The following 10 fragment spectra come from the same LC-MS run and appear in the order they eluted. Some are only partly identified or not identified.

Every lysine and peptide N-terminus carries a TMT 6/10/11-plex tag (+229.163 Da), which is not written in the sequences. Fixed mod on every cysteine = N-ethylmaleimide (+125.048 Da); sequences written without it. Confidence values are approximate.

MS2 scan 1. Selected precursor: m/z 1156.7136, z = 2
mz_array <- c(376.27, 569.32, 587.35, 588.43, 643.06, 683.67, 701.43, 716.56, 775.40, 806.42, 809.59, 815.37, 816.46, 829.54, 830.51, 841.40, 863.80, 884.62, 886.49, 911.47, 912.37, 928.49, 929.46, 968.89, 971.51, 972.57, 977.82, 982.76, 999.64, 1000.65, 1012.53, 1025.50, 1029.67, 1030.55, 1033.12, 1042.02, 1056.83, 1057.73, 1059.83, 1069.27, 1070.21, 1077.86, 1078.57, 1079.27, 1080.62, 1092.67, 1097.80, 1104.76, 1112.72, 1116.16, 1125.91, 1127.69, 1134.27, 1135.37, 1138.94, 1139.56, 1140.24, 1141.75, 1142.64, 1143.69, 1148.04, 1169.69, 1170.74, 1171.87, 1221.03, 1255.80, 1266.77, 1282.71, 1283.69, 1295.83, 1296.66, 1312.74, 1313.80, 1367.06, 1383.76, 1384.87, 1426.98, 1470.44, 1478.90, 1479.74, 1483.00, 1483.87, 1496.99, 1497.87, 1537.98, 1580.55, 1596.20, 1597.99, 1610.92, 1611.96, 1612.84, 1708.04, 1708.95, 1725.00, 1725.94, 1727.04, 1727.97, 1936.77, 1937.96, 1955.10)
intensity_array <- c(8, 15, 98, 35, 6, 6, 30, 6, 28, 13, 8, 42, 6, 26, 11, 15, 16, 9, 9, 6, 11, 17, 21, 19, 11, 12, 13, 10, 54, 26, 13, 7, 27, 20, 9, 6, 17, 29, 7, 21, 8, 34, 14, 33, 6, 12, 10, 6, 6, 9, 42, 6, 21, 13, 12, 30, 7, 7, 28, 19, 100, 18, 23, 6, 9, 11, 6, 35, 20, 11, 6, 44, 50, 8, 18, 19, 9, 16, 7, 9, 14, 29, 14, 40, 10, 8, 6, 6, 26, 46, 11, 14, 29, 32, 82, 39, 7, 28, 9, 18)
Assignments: 376.27 is y1, 587.35 is y3, 701.43 is y4, 816.46 is y5, 929.46 is y6, 1030.55 is y7, 1143.69 is y8, 1313.80 is y10, 1426.98 is y11, 1483.87 is y12, 1597.99 is y13, 1725.94 is y14, 829.54 is b3, 886.49 is b4, 999.64 is b5, 1169.69 is b7, 1282.71 is b8, 1383.76 is b9, 1496.99 is b10, 1611.96 is b11, 569.32 is y3-H2O, 911.47 is y6-H2O, 1012.53 is y7-H2O, 1478.90 is b10-H2O, 1708.04 is b12-H2O, 1141.75 is a7, 1708.95 is b12-NH3 or y14-NH3, 1148.04 is p-H2O^2, 588.43 is y3 iso1, 830.51 is b3 iso1, 1000.65 is b5 iso1, 1283.69 is b8 iso1, 1384.87 is b9 iso1, 1612.84 is b11 iso1, 1727.04 is y14 iso1
Top hit: KQNGIGILTLN[Deamidated]NPNK
Match probability: 0.40
Alternatives: KQNGIGILTLNNPN[Deamidated]K [0.30]; KQNGIGILTLNNPNK with an M+1 precursor [0.15]; KQN[Deamidated]GIGILTLNNPNK [0.05]
The 1 Da shift has two readings: isotope or deamidation.

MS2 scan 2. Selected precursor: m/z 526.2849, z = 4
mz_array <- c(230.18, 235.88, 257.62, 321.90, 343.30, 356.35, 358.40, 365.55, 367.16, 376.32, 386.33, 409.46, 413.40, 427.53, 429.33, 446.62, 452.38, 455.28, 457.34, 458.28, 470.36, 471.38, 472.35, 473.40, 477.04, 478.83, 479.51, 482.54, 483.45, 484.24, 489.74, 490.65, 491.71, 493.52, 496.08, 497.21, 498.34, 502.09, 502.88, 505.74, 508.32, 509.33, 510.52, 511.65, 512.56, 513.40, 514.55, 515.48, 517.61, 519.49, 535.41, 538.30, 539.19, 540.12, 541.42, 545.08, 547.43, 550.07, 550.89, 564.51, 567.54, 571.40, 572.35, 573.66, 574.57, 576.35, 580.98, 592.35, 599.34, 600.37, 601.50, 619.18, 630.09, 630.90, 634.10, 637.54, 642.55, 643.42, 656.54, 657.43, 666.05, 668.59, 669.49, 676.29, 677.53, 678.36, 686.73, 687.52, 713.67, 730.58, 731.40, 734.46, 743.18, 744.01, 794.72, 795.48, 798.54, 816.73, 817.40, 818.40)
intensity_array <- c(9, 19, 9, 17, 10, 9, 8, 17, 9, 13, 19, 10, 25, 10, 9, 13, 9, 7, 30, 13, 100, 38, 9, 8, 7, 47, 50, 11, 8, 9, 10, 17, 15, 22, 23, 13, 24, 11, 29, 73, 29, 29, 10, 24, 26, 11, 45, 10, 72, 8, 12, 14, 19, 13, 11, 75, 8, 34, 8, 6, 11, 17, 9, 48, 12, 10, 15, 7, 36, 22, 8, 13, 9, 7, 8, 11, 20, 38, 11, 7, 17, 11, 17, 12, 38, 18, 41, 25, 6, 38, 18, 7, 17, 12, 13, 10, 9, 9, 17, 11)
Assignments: 470.36 is y4, 599.34 is y5, 817.40 is y7, 573.66 is y10^2, 630.09 is y11^2, 794.72 is y15^2, 386.33 is b2, 571.40 is b4, 642.55 is b5, 550.07 is b10^2, 686.73 is b12^2, 816.73 is b14^2, 564.51 is y10-H2O^2, 634.10 is b11-H2O^2, 677.53 is b12-H2O^2, 358.40 is a2, 514.55 is b9^2 or b3, 730.58 is y6 or y13^2, 471.38 is y4 iso1, 818.40 is y7 iso1
Top hit: GVQGASNLAAWSMEPVVR with an M+1 precursor
Match probability: 0.95
Alternatives: -
Share of listed intensity explained: 29%
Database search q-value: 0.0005

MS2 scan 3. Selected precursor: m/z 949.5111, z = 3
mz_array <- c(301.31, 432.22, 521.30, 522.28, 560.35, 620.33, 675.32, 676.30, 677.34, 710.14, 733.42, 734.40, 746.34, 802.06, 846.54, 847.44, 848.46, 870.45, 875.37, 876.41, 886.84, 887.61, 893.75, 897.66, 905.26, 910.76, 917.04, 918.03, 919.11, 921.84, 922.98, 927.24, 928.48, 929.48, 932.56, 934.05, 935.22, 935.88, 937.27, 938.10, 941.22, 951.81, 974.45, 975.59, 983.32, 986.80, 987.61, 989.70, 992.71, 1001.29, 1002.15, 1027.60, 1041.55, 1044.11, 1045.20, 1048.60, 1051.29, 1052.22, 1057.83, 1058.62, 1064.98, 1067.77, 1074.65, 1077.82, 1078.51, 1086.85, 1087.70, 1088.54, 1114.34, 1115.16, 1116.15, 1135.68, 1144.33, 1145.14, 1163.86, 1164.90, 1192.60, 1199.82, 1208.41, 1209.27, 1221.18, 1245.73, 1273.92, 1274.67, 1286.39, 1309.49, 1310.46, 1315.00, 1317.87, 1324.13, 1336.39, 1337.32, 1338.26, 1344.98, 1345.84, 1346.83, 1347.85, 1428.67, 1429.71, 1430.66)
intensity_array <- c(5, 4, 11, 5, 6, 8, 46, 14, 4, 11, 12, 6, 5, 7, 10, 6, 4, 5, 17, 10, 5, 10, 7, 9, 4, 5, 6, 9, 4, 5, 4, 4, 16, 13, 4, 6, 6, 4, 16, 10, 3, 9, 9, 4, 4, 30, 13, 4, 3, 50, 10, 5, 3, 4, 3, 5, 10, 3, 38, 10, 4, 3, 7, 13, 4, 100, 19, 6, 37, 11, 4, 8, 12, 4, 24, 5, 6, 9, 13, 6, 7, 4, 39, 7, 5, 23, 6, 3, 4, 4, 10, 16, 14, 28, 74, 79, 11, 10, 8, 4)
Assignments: 521.30 is y5, 620.33 is y6, 733.42 is y7, 846.54 is y8, 1074.65 is y10, 1428.67 is y14, 937.27 is y16^2, 986.80 is y17^2, 1051.29 is y18^2, 1086.85 is y19^2, 1144.33 is y20^2, 1208.41 is y21^2, 1273.92 is y22^2, 301.31 is b1, 432.22 is b2, 560.35 is b3, 675.32 is b4, 746.34 is b5, 875.37 is b6, 974.45 is b7, 710.14 is b9^2, 802.06 is b11^2, 951.81 is b14^2, 1001.29 is b15^2, 1057.83 is b16^2, 1114.34 is b17^2, 1163.86 is b18^2, 1286.39 is b21^2, 1077.82 is y19-H2O^2, 522.28 is y5 iso1, 676.30 is b4 iso1, 734.40 is y7 iso1, 847.44 is y8 iso1, 876.41 is b6 iso1, 975.59 is b7 iso1, 1429.71 is y14 iso1
Top hit: AMQDAEVSKSD[Dehydrated]IGEVILVGGMTR
Match probability: 0.55
Alternatives: AMQDAEVSKS[Dehydrated]DIGEVILVGGMTR [0.30]; AMQDAEVS[Dehydrated]KSDIGEVILVGGMTR [0.05]
Same sequence; the site is what is uncertain.

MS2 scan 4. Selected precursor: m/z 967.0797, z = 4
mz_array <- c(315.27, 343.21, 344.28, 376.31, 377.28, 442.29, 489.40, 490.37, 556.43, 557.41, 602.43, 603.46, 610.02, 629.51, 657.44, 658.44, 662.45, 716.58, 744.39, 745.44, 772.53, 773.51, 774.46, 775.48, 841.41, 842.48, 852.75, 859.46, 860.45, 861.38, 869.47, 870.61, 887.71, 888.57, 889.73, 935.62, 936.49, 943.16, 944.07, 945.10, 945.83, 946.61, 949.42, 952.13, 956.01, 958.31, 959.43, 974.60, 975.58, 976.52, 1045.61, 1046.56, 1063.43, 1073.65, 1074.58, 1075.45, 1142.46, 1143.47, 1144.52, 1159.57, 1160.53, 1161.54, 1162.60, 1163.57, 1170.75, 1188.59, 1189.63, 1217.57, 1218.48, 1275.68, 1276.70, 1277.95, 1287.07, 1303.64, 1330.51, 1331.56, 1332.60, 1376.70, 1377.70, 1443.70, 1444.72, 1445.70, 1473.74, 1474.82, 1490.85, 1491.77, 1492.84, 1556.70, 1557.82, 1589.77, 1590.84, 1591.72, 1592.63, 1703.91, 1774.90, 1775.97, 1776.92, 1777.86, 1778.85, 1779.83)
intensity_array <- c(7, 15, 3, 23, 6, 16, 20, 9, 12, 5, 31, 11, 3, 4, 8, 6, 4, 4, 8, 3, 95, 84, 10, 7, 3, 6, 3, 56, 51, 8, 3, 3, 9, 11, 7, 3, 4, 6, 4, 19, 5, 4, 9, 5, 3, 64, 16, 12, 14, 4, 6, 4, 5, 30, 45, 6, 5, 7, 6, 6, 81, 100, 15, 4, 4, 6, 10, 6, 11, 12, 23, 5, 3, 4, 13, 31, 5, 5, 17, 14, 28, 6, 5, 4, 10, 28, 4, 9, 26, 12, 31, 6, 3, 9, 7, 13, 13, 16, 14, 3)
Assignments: 376.31 is y1, 489.40 is y2, 602.43 is y3, 716.58 is y4, 952.13 is y15^2, 1557.82 is y25^2, 343.21 is b1, 1161.54 is b19^2, 1490.85 is b25^2, 943.16 is y15-H2O^2, 1188.59 is b11-NH3, 1775.97 is b14-NH3, 315.27 is a1, 887.71 is y14^2 or y20^3, 377.28 is y1 iso1, 490.37 is y2 iso1, 603.46 is y3 iso1, 1776.92 is b14-NH3 iso1
Top hit: LGPALATGN[Ammonia-loss]VVVMKVAEQTPLTALYVANLIK
Match probability: 0.35
Alternatives: -

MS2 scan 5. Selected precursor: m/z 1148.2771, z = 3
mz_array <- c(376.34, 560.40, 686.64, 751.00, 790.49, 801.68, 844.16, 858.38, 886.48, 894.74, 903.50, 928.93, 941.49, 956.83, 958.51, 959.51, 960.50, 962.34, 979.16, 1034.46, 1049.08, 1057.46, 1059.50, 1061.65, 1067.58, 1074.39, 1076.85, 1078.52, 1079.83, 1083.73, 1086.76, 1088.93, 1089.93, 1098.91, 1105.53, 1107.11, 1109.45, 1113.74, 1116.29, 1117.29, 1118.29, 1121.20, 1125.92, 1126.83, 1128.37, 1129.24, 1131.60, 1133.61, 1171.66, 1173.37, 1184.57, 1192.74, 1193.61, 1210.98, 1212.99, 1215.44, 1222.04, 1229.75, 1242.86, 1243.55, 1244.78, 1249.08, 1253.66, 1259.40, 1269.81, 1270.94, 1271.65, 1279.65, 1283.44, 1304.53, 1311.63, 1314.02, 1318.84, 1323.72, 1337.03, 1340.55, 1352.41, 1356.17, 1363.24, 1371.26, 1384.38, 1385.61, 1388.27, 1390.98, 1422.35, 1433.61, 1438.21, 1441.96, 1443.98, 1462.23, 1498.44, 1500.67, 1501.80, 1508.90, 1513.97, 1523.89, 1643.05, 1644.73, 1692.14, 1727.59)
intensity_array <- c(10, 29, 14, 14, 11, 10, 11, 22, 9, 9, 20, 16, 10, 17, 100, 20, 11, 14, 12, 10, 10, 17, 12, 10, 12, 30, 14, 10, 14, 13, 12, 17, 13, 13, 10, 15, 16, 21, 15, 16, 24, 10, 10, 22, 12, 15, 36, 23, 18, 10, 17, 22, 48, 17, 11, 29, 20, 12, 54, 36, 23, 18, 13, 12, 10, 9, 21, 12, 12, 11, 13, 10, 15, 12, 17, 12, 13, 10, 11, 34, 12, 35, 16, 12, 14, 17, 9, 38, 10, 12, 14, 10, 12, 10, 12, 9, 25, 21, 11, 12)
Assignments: 376.34 is y1, 560.40 is y3, 958.51 is y6, 1057.46 is y7, 1171.66 is y8, 686.64 is b7^2, 751.00 is b8^2, 801.68 is b9^2, 886.48 is b11^2, 1079.83 is b14^2, 1193.61 is b16^2, 1242.86 is b17^2, 1385.61 is b19^2, 1441.96 is b20^2, 941.49 is y6-NH3, 1271.65 is y18^2 or b18^2, 959.51 is y6 iso1
Top hit: TVCIEKNETLGGTCLNVGCIPSK with an M+1 precursor
Match probability: 0.85
Alternatives: TVCIEKN[Deamidated]ETLGGTCLNVGCIPSK [0.05]; TVCIEKNETLGGTCLN[Deamidated]VGCIPSK [0.05]
The 1 Da shift has two readings: isotope or deamidation.
Share of listed intensity explained: 27%
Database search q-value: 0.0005

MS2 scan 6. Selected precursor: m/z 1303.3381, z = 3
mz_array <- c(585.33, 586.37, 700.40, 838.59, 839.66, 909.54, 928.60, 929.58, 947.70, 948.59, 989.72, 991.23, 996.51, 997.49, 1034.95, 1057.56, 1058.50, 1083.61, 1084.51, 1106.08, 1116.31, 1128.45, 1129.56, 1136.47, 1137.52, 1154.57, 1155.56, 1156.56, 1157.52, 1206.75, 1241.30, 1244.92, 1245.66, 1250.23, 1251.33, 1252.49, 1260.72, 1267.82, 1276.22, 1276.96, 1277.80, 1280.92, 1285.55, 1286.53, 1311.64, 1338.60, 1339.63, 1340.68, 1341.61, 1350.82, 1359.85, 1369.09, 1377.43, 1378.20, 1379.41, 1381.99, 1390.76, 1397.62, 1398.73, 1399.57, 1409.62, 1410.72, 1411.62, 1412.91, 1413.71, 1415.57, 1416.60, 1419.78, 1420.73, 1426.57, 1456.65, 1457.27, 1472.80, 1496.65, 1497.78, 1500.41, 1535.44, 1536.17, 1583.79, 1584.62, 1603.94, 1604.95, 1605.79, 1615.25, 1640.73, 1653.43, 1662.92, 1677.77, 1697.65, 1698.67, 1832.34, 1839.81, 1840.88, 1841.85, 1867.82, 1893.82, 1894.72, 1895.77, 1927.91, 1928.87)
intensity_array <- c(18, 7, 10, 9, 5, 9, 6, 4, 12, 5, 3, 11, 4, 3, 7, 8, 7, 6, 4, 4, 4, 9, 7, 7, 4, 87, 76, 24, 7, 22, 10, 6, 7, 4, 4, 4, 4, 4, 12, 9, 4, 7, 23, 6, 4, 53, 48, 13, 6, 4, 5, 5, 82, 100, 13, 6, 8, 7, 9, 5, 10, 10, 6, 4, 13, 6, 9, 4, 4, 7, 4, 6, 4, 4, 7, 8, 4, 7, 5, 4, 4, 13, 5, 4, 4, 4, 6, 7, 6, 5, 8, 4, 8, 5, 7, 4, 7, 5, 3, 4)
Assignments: -
Top hit: no peptide assigned

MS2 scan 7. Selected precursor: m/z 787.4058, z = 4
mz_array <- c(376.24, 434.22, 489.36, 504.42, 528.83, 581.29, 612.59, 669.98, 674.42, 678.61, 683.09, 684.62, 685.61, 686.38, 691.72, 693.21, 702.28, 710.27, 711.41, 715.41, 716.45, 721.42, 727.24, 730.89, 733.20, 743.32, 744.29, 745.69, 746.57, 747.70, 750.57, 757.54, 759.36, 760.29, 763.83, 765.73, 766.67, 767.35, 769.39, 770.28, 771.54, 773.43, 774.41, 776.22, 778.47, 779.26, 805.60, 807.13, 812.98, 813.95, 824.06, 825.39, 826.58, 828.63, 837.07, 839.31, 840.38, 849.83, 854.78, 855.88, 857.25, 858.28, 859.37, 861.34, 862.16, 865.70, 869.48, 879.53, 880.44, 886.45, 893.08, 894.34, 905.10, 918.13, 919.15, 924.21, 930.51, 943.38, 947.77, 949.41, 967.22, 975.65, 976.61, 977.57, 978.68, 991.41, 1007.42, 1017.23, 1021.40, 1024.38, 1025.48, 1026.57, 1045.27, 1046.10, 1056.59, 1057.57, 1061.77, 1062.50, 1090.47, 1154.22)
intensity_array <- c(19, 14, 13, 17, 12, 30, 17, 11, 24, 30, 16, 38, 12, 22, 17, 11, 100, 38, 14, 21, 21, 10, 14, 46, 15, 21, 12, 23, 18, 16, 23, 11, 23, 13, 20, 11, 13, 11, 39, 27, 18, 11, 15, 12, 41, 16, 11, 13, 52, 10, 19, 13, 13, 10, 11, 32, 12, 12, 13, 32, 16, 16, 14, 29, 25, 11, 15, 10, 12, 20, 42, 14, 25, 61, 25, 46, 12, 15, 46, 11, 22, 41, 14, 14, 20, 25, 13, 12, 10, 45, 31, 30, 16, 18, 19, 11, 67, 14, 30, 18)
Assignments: 434.22 is y4, 581.29 is y5, 710.27 is y6, 839.31 is y7, 1024.38 is y9, 769.39 is y14^2, 886.45 is b5, 943.38 is b6, 1056.59 is b7, 918.13 is b14^2, 975.65 is b15^2, 1061.77 is b17^2, 1090.47 is b18^2, 1154.22 is b19^2, 711.41 is y6 iso1, 840.38 is y7 iso1, 1025.48 is y9 iso1, 1057.57 is b7 iso1
Top hit: ICTVDGIPARLDILDTAGQEEFGAMR with an M+1 precursor
Match probability: 0.99
Alternatives: -
Share of listed intensity explained: 25%
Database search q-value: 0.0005

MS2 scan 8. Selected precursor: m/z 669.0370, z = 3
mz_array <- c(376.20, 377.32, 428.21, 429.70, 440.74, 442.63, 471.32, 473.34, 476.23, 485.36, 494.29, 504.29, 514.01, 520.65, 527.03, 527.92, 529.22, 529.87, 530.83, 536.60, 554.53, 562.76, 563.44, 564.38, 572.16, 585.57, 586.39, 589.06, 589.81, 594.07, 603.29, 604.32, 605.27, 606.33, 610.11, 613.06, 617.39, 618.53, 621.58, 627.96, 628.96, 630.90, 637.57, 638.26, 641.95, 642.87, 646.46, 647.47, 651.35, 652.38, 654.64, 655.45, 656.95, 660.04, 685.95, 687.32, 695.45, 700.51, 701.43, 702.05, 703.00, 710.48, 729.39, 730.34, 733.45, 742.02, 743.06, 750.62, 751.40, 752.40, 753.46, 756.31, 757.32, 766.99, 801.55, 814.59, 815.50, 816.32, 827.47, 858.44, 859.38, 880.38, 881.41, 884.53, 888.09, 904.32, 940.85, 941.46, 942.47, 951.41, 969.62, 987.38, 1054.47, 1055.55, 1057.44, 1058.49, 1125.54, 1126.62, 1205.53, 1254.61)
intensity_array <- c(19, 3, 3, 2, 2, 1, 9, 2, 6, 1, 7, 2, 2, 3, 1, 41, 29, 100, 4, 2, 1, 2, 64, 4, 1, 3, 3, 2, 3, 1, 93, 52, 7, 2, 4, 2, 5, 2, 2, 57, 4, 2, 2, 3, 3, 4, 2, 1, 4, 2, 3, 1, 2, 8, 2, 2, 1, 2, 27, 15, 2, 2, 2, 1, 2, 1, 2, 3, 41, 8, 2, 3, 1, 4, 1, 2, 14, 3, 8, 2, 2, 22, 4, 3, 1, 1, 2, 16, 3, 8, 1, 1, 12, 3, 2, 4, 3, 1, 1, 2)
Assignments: 376.20 is y1, 604.32 is y2, 751.40 is y3, 880.38 is y4, 951.41 is y5, 589.81 is y8^2, 617.39 is b3, 827.47 is b5, 884.53 is b6, 941.46 is b7, 471.32 is b7^2, 1054.47 is b8, 527.92 is b8^2, 1125.54 is b9, 563.44 is b9^2, 1254.61 is b10, 627.96 is b10^2, 701.43 is b11^2, 815.50 is b12^2, 377.32 is y1 iso1, 605.27 is y2 iso1, 618.53 is b3 iso1, 752.40 is y3 iso1, 881.41 is y4 iso1, 942.47 is b7 iso1, 1055.55 is b8 iso1, 1126.62 is b9 iso1
Top hit: E[Dehydrated]YLPIGGLAEFCK
Match probability: 0.85
Alternatives: -
Share of listed intensity explained: 52%
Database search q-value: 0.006

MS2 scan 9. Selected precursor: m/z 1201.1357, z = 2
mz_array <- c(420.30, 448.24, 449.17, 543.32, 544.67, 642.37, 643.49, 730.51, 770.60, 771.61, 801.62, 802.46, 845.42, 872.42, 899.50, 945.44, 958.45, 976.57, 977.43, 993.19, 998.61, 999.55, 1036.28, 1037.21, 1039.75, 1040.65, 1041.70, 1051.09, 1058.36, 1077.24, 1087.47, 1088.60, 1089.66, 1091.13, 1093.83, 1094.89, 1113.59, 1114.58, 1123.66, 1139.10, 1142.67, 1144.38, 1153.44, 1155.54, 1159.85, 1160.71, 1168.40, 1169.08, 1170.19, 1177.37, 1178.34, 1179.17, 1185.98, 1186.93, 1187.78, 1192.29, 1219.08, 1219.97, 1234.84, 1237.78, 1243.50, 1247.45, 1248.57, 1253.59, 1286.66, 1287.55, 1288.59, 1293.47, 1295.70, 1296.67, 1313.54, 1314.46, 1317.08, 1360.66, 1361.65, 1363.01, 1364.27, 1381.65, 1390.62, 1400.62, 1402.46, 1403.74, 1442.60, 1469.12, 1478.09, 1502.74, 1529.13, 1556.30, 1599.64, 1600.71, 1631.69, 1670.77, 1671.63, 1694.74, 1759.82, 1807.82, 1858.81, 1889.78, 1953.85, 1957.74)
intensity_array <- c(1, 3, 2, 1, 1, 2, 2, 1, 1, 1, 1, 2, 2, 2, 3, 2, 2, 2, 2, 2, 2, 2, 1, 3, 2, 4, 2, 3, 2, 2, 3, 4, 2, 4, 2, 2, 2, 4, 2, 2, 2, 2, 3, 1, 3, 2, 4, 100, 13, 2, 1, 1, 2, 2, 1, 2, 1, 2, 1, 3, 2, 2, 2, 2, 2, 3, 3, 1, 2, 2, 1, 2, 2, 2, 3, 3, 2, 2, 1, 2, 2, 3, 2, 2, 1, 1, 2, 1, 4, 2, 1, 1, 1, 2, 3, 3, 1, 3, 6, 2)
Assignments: 1040.65 is y7, 1153.44 is y8, 1599.64 is y11, 448.24 is b2, 872.42 is b7, 1041.70 is y7 iso1, 1600.71 is y11 iso1
Top hit: AFPANAACFLGFEIAM[Oxidation]K with an M+1 precursor
Match probability: 0.25
Alternatives: AFPAN[Deamidated]AACFLGFEIAM[Oxidation]K [0.05]
The 1 Da shift has two readings: isotope or deamidation.

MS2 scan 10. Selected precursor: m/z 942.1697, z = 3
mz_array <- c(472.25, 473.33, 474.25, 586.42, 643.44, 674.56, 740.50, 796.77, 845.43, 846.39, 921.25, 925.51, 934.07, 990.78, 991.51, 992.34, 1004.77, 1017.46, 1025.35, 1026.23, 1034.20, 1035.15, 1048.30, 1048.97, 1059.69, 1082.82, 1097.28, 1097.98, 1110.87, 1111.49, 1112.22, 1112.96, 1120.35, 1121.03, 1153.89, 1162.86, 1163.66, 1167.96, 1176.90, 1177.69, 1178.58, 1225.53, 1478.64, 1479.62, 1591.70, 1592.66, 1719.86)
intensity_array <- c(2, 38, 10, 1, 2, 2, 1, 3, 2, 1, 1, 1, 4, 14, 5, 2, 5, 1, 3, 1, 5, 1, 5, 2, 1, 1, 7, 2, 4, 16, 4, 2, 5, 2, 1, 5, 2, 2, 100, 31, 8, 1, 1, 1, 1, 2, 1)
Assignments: 473.33 is y2, 796.77 is b13^2, 1719.86 is b14, 934.07 is b15^2, 1034.20 is b17^2, 1120.35 is b19^2, 1176.90 is b20^2, 990.78 is y16^2 or b16^2, 1111.49 is b19-H2O^2 or b19-NH3^2, 474.25 is y2 iso1
Top hit: VAMQDATAQMAMLQFISS[Formyl]GLPK
Match probability: 0.30
Alternatives: VAMQDATAQMAMLQFIS[Formyl]SGLPK [0.05]
Same sequence; the site is what is uncertain.

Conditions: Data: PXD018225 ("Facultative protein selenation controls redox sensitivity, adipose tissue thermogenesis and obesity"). This sample is of Mus musculus origin. The digesting enzyme was trypsin. The peptide ions were fragmented by CID; the mass spectrometer was LTQ Orbitrap Velos. The fragment scans are low resolution (about ±0.5 m/z).